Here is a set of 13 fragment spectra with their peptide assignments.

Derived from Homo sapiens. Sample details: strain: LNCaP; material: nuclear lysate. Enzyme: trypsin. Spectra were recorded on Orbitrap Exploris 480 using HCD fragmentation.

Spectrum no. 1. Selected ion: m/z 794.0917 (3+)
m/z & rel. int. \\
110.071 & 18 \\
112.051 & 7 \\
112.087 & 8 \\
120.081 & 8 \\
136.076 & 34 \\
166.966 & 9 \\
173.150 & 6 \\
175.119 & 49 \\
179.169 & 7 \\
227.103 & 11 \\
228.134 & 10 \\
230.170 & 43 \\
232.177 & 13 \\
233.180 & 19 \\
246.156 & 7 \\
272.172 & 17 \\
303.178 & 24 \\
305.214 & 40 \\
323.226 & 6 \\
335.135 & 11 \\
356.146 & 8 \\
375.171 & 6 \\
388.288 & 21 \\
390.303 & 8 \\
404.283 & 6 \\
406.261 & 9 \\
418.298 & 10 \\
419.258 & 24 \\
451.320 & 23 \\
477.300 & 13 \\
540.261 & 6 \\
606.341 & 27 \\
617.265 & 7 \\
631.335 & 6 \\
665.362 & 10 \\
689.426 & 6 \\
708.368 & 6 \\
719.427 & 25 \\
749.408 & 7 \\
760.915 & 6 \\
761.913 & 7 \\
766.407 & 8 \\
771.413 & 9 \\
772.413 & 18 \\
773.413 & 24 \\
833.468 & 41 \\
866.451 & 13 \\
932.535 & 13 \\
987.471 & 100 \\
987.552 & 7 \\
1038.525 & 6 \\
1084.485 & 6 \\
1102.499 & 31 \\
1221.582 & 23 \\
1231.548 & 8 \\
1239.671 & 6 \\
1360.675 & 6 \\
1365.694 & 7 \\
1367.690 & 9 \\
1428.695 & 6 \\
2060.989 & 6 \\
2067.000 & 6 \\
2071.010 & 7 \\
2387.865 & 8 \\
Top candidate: (tmtpro)-TAELNVQVPEEPTHLDQR - 0.90
Formula: C96[13C]7H167N27[15N]2O35 | Error: +7.5 ppm
Interpreted peaks: 110.071 (Imm-H), 112.087 (Imm-R-NH3), 175.119 (y1+), 303.178 (y2+), 305.214 (intact tag), 356.146 (int(PEE)), 406.261 (b1+), 477.300 (b2+), 606.341 (b3+), 719.427 (b4+), 833.468 (b5+), 866.451 (y7+), 932.535 (b6+), 1221.582 (y10+)

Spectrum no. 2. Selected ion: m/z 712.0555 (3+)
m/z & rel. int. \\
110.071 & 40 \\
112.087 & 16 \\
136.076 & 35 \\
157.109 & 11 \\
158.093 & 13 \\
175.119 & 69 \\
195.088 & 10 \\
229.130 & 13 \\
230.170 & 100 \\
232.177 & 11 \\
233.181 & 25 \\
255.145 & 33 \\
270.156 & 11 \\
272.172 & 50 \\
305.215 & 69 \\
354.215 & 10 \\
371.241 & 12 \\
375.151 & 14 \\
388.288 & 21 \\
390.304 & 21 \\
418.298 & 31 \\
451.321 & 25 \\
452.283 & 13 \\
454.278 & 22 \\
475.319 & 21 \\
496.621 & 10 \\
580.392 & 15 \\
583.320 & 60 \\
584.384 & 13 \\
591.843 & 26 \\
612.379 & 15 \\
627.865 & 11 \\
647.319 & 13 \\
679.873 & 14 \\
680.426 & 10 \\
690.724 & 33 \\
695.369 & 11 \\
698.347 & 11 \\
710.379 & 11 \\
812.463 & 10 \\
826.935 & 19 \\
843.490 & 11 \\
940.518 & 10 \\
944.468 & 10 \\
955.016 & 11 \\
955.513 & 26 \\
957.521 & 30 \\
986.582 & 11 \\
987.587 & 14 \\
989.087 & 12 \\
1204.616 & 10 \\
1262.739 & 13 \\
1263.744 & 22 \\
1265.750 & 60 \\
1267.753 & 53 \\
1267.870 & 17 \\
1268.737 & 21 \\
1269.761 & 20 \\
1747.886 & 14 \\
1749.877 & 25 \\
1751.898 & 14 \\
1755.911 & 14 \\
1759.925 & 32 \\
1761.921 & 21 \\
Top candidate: (tmtpro)-LGHAEQK(tmtpro)DEM(ox)VPR - 0.99
Formula: C79[13C]14H154N22[15N]4O28S | Error: -2.4 ppm
Interpreted peaks: 110.071 (Imm-H), 112.087 (Imm-R-NH3), 157.109 (y1-H2O+), 158.093 (y1-NH3+), 175.119 (y1+), 255.145 (y2-NH3+), 272.172 (y2+), 305.215 (intact tag), 354.215 (y3-NH3+), 371.241 (y3+), 390.304 (a1+), 418.298 (b1+), 454.278 (y4-CH4SO+), 475.319 (b2+), 583.320 (y5-CH4SO+), 584.384 (a3+), 612.379 (b3+), 647.319 (y5+), 690.724 (precursor-CH4SO+++), 698.347 (y6-CH4SO+), 812.463 (b5+), 940.518 (b6+)

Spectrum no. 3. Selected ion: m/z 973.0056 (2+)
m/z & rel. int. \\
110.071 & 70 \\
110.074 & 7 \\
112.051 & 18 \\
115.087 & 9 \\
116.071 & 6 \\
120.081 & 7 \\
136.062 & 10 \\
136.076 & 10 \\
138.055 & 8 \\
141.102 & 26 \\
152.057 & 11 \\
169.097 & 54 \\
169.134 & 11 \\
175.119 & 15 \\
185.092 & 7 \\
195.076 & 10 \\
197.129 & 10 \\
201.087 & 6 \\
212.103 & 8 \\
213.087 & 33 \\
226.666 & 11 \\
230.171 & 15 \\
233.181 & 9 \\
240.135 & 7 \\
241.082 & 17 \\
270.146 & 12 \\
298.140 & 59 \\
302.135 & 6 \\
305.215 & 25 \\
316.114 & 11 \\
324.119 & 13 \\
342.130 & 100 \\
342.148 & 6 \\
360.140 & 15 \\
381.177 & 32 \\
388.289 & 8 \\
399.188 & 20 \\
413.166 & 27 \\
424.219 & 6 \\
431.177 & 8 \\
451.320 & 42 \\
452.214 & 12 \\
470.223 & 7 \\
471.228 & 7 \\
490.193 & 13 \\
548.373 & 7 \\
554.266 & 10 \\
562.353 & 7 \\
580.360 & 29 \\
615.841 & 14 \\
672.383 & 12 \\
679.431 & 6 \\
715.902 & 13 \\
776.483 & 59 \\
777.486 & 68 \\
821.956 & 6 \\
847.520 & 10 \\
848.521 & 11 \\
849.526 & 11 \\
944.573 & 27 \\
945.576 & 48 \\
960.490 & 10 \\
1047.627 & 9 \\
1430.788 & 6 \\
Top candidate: (ac)-SETAPAETATPAPVEK(tmtpro) - 0.99
Formula: C78[13C]7H138N18[15N]2O31 | Error: -2.4 ppm
Interpreted peaks: 240.135 (int(APA)), 241.082 (b2-H2O+), 270.146 (int(TAP)), 298.140 (int(PAE)), 302.135 (int(ETA)), 305.215 (intact tag), 342.130 (b3-H2O+), 360.140 (b3+), 399.188 (int(ETAP)), 413.166 (b4-H2O+), 431.177 (b4+), 451.320 (y1+), 470.223 (int(PAETA)), 562.353 (y2-H2O+), 580.360 (y2+), 679.431 (y3+), 776.483 (y4+), 847.520 (y5+), 848.521 (y5+ 13C), 849.526 (y5+ 13C2), 944.573 (y6+)

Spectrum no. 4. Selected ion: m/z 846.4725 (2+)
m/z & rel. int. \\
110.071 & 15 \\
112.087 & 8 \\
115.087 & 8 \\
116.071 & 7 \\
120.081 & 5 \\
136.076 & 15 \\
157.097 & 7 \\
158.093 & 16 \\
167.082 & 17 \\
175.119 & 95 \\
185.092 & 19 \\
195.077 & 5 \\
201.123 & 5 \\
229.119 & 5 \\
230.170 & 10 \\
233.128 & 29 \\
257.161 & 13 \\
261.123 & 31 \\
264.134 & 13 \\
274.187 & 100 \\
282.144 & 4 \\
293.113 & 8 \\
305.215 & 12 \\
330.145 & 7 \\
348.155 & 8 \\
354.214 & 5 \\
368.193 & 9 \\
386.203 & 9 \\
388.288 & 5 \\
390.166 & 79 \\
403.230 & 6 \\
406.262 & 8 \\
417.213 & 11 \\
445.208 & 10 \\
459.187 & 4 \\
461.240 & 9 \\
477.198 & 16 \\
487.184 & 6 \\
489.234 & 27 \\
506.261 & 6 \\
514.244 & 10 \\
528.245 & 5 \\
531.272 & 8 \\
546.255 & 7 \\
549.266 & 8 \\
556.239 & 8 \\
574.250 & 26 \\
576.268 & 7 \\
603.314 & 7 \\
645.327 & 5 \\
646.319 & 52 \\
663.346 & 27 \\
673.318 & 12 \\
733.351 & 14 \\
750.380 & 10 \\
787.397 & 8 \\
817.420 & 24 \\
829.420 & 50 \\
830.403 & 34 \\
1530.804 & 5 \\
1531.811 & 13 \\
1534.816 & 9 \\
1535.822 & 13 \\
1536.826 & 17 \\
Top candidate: (tmtpro)-TVASSLGQIPMQR - 0.90
Formula: C66[13C]7H127N19[15N]2O22S | Error: -3.3 ppm
Interpreted peaks: 112.087 (Imm-R-NH3), 158.093 (y1-NH3+), 175.119 (y1+), 305.215 (intact tag), 406.262 (b1+), 514.244 (y4-NH3+), 531.272 (y4+), 829.420 (y7+)

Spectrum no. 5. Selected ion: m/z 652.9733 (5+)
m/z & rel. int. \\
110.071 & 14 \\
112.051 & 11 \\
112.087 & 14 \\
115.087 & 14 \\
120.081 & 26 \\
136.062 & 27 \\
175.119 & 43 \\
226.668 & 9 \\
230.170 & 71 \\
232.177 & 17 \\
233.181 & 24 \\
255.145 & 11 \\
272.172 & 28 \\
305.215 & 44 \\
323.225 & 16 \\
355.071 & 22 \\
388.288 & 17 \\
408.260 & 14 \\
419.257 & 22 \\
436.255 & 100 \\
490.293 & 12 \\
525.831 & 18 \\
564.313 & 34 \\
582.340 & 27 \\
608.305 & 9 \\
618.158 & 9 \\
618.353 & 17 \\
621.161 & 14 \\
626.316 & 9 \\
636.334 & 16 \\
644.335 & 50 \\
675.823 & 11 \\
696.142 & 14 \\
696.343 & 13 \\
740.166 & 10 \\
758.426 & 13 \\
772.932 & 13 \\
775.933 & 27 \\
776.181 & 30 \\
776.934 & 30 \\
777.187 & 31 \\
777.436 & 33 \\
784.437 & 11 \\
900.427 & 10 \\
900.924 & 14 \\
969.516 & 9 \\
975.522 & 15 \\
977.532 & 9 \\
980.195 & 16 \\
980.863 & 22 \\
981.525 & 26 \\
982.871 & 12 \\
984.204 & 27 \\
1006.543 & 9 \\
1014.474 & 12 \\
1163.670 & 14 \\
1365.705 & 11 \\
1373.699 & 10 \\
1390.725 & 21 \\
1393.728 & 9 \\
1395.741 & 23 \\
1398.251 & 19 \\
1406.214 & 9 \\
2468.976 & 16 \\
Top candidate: (tmtpro)-NAQK(tmtpro)SNQNGK(tmtpro)DSK(tmtpro)PSSTPR - 0.99
Formula: C113[13C]28H238N34[15N]8O44 | Error: -2.4 ppm
Interpreted peaks: 112.087 (Imm-R-NH3), 175.119 (y1+), 255.145 (y2-NH3+), 272.172 (y2+), 305.215 (intact tag), 419.257 (b1+), 490.293 (b2+), 525.831 (b4++), 582.340 (y8++), 618.353 (b3+), 644.335 (y6+), 775.933 (b9++), 1163.670 (y8+)

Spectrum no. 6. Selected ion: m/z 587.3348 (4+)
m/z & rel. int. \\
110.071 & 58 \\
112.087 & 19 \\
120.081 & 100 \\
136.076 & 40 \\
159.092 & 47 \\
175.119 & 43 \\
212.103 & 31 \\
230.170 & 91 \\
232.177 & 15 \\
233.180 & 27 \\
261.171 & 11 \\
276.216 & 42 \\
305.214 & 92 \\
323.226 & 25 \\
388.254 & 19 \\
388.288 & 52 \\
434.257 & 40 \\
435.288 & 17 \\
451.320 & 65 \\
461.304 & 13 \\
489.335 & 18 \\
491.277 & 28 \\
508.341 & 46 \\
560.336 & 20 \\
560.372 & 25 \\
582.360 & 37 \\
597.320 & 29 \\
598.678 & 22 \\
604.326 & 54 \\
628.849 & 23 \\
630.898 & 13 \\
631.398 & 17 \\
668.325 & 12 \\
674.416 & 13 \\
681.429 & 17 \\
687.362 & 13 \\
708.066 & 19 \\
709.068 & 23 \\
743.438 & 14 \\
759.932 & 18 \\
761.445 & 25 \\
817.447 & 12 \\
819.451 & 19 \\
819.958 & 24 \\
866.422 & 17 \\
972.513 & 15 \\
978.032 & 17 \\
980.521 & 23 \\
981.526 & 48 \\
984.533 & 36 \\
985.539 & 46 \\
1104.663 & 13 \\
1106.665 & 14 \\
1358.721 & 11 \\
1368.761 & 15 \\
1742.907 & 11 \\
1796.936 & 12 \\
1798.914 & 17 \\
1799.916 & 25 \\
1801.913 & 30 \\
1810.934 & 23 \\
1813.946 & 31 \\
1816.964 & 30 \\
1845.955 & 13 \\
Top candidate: (tmtpro)-M(ox)TDFDRFK(tmtpro)VMK(tmtpro) - 0.99
Formula: C87[13C]21H175N19[15N]6O27S2 | Error: +1.9 ppm
Interpreted peaks: 112.087 (Imm-R-NH3), 120.081 (Imm-F), 305.214 (intact tag), 451.320 (y1+), 560.336 (y8+++), 582.360 (y2+), 598.678 (y9+++), 604.326 (b3-CH4SO+), 630.898 (y5++), 631.398 (y5++ 13C), 668.325 (b3+), 681.429 (y3+), 866.422 (b5-CH4SO+)

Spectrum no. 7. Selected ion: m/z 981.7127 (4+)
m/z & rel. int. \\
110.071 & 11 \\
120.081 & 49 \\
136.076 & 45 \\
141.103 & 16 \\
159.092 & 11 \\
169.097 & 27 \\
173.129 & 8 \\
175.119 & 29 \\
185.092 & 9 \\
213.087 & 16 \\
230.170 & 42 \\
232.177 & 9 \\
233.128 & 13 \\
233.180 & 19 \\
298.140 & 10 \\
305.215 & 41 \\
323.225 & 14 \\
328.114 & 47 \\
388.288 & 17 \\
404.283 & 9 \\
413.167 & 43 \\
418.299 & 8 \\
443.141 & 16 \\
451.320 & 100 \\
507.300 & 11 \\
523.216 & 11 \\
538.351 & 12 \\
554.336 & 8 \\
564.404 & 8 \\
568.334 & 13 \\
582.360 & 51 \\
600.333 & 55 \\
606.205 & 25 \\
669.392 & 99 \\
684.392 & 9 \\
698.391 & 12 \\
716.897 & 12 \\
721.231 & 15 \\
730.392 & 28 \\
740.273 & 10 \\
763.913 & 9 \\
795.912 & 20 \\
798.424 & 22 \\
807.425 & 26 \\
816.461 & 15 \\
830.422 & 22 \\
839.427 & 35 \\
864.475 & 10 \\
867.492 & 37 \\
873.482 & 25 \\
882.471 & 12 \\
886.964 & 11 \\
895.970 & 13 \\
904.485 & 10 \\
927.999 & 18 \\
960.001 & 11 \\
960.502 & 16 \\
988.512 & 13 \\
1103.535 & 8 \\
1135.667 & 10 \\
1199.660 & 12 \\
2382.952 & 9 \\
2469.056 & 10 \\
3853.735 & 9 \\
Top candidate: (tmtpro)-M(ox)EK(tmtpro)GEPYMSIQPAEDPDDYDDGFSMK(tmtpro) - 0.99
Formula: C152[13C]21H262N32[15N]6O58S3 | Error: -4.9 ppm
Interpreted peaks: 120.081 (Imm-F), 136.076 (Imm-Y), 141.103 (int(PA-CO)), 169.097 (int(PA)), 185.092 (int(DP-CO)), 213.087 (int(DP)), 298.140 (int(PAE)), 305.215 (intact tag), 328.114 (int(DPD)), 413.167 (int(PAED)), 443.141 (int(DPDD)), 451.320 (y1+), 507.300 (b3++), 582.360 (y2+), 600.333 (b5++), 606.205 (int(PDDYD)), 669.392 (y3+), 721.231 (int(PDDYDD)), 730.392 (b7++), 795.912 (b8++), 816.461 (y4+), 830.422 (b9-H2O++), 839.427 (b9++), 873.482 (y5+), 886.964 (b10-H2O++), 895.970 (b10++), 960.001 (b11++), 960.502 (b11++ 13C), 988.512 (y6+), 1103.535 (y7+), 1135.667 (b5-CH4SO+), 1199.660 (b5+)

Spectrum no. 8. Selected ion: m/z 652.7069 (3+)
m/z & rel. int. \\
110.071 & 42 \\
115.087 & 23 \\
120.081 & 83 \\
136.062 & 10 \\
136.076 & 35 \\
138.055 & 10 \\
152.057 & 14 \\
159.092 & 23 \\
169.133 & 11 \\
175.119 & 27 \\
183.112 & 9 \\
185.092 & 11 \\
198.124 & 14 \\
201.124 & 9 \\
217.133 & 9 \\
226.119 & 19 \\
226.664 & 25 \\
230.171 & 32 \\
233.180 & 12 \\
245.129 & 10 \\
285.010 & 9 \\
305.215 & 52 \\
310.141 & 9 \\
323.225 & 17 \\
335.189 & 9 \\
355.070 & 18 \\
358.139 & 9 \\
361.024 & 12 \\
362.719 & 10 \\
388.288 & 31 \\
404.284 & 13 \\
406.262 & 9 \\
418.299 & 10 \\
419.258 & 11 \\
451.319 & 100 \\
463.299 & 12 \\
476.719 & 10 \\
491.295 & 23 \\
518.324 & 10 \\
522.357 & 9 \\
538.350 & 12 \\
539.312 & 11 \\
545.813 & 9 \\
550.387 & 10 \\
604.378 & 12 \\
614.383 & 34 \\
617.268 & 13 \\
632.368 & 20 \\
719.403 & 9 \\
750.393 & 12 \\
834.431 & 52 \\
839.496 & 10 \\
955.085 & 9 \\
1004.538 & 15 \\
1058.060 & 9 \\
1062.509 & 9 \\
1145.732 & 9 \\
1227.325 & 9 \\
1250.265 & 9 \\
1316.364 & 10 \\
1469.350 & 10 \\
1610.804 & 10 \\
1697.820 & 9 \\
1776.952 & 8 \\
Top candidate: (tmtpro)-WLDDIGLPQYK(tmtpro) - 0.99
Formula: C80[13C]14H144N16[15N]4O24 | Error: -1.3 ppm
Interpreted peaks: 136.076 (Imm-Y), 159.092 (Imm-W), 305.215 (intact tag), 451.319 (y1+), 463.299 (a1+), 491.295 (b1+), 604.378 (b2+), 614.383 (y2+), 719.403 (b3+), 834.431 (b4+), 839.496 (y4+), 1004.538 (b6+)

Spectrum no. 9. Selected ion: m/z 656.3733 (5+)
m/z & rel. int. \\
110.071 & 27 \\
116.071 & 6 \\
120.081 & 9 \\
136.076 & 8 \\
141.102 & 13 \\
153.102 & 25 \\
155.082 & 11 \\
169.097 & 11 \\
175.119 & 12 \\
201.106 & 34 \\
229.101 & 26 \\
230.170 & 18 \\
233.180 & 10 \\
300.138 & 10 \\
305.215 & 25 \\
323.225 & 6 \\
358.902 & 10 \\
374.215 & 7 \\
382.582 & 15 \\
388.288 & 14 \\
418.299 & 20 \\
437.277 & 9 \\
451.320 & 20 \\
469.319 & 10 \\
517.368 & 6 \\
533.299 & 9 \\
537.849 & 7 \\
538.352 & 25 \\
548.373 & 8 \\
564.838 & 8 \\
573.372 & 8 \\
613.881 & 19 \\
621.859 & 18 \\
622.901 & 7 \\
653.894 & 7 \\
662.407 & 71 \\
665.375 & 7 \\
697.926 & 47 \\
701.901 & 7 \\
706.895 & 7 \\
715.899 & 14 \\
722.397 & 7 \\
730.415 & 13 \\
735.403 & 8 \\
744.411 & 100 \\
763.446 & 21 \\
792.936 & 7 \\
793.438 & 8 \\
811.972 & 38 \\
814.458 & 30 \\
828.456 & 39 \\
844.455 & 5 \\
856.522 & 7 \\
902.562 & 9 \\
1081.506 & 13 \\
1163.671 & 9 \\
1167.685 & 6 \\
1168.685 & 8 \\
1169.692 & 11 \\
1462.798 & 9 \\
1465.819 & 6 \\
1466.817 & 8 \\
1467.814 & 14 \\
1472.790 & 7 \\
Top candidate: (tmtpro)-IVAERPGTNSTGPAPMAPPRAPGPLSK(tmtpro) - 0.99
Formula: C132[13C]14H243N37[15N]4O41S | Error: +1.2 ppm
Interpreted peaks: 141.102 (int(PA-CO)), 155.082 (int(PG)), 169.097 (int(PA)), 201.106 (int(PM-CO)), 229.101 (int(PM)), 300.138 (int(APM)), 305.215 (intact tag), 418.299 (b1+), 437.277 (b5++), 451.320 (y1+), 517.368 (b2+), 538.352 (y2+), 564.838 (b8++), 613.881 (y9++), 621.859 (b9++), 653.894 (y10-NH3++), 662.407 (y10++), 665.375 (b10++), 697.926 (y11++), 706.895 (b11-H2O++), 715.899 (b11++), 735.403 (b12-H2O++), 744.411 (b12++), 763.446 (y12++), 792.936 (b13++), 793.438 (b13++ 13C), 811.972 (y13++), 828.456 (b14++), 856.522 (b5-NH3+), 902.562 (y6+)

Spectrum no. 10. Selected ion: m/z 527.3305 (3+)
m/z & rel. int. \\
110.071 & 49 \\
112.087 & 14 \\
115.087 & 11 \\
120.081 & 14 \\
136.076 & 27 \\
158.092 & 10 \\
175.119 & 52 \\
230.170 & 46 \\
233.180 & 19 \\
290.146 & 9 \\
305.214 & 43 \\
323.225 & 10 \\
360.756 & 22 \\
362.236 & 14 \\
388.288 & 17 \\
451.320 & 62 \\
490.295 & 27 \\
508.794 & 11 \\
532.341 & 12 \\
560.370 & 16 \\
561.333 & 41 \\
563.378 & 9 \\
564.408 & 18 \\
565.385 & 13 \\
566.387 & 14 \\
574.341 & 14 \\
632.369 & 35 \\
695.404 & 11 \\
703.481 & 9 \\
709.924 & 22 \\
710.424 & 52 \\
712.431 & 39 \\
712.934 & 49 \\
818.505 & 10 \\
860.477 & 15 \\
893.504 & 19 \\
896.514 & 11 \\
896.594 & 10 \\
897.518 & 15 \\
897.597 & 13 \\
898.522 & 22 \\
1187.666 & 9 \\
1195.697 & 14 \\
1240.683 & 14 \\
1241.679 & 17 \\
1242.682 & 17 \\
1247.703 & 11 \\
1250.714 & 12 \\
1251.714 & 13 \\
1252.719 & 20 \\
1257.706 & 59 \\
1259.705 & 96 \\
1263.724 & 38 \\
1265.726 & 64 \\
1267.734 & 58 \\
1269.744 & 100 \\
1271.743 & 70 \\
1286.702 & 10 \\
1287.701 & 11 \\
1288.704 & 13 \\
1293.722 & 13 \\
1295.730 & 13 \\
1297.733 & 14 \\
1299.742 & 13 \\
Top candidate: (tmtpro)-GQAALDRLK(tmtpro) - 0.99
Formula: C57[13C]14H124N16[15N]4O19 | Error: -0.4 ppm
Interpreted peaks: 112.087 (Imm-R-NH3), 305.214 (intact tag), 360.756 (y3++), 362.236 (b1+), 451.320 (y1+), 490.295 (b2+), 508.794 (b7++), 561.333 (b3+), 564.408 (y2+), 632.369 (b4+), 703.481 (y3-NH3+), 818.505 (y4-NH3+), 860.477 (b6+)

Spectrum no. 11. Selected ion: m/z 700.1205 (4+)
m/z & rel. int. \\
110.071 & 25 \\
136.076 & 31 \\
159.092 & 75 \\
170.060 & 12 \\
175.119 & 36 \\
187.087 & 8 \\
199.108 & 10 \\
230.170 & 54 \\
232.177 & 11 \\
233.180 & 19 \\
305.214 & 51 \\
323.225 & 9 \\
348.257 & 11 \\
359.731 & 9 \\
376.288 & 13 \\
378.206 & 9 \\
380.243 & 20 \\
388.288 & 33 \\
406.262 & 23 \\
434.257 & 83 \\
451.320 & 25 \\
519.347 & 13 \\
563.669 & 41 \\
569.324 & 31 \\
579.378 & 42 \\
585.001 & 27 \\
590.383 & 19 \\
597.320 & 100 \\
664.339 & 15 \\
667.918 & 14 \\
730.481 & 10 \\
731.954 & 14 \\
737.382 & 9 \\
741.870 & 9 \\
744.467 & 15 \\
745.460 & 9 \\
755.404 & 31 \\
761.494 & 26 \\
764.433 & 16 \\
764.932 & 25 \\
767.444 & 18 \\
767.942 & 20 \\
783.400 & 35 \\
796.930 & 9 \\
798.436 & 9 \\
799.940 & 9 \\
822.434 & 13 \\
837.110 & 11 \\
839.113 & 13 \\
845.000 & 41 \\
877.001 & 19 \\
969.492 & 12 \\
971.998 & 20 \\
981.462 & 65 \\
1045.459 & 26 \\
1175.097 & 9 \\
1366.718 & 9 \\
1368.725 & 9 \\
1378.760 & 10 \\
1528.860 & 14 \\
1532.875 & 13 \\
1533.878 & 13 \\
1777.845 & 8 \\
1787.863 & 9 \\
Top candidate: (tmtpro)-EYWM(ox)DPEGEM(ox)K(tmtpro)PGRK(tmtpro) - 0.90
Formula: C105[13C]21H196N24[15N]6O36S2 | Error: +4.7 ppm
Interpreted peaks: 136.076 (Imm-Y), 159.092 (Imm-W), 305.214 (intact tag), 406.262 (a1+), 434.257 (b1+), 451.320 (y1+), 569.324 (a2+), 585.001 (y10+++), 597.320 (b2+), 744.467 (y4-NH3+), 755.404 (a3+), 761.494 (y4+), 783.400 (b3+), 845.000 (y10-CH4SO++), 877.001 (y10++), 981.462 (b5-CH4SO+), 1045.459 (b5+)

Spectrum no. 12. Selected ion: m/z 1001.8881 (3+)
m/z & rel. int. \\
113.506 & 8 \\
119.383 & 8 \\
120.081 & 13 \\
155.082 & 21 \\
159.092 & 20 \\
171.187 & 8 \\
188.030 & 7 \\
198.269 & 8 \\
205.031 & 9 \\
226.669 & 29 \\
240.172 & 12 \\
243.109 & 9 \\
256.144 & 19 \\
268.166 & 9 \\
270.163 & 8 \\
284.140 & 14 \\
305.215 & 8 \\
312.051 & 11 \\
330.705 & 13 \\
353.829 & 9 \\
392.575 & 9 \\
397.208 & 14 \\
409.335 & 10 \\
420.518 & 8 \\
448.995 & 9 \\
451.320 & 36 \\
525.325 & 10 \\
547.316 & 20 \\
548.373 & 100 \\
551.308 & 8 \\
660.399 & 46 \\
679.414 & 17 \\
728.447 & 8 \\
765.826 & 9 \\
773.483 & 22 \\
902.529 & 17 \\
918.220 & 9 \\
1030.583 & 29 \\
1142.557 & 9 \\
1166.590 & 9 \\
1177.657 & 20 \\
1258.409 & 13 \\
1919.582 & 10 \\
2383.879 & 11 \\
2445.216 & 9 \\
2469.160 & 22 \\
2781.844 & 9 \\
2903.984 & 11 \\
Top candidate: (tmtpro)-NQLIEQFPGIEPWLNQIMPK(tmtpro) - 0.90
Formula: C127[13C]14H221N29[15N]4O36S | Error: -4.1 ppm
Interpreted peaks: 120.081 (Imm-F), 155.082 (int(PG)), 159.092 (Imm-W), 243.109 (int(NQ)), 256.144 (int(PW-CO)), 268.166 (int(PGI)), 284.140 (int(PW)), 305.215 (intact tag), 397.208 (int(PGIE)), 451.320 (y1+), 547.316 (b2+), 548.373 (y2+), 660.399 (b3+), 679.414 (y3+), 773.483 (b4+), 902.529 (b5+), 1030.583 (b6+), 1177.657 (b7+)

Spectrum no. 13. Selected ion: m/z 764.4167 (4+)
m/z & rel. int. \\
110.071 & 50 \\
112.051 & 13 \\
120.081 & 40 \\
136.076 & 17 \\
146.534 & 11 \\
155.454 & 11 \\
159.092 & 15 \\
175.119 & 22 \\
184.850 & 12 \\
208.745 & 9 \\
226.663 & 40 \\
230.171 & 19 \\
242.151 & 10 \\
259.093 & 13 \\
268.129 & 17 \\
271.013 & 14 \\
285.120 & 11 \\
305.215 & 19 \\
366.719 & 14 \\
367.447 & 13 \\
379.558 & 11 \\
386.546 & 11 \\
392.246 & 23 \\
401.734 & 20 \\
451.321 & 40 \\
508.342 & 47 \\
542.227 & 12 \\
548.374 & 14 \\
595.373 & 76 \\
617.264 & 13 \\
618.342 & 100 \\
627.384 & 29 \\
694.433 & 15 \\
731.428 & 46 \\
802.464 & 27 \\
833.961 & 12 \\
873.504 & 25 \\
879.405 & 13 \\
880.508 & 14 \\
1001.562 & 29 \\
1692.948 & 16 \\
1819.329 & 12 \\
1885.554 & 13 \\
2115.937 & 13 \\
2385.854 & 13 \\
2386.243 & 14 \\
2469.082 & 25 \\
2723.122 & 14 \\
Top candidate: (tmtpro)-SPELAAQPSTYLAVAEELADVSGK(tmtpro) - 0.90
Formula: C123[13C]14H222N28[15N]4O45 | Error: -1.3 ppm
Interpreted peaks: 136.076 (Imm-Y), 242.151 (int(AVA)), 259.093 (int(EE)), 305.215 (intact tag), 392.246 (b1+), 451.321 (y1+), 508.342 (y2+), 595.373 (y3+), 618.342 (b3+), 731.428 (b4+), 802.464 (b5+), 873.504 (b6+), 880.508 (y6+), 1001.562 (b7+)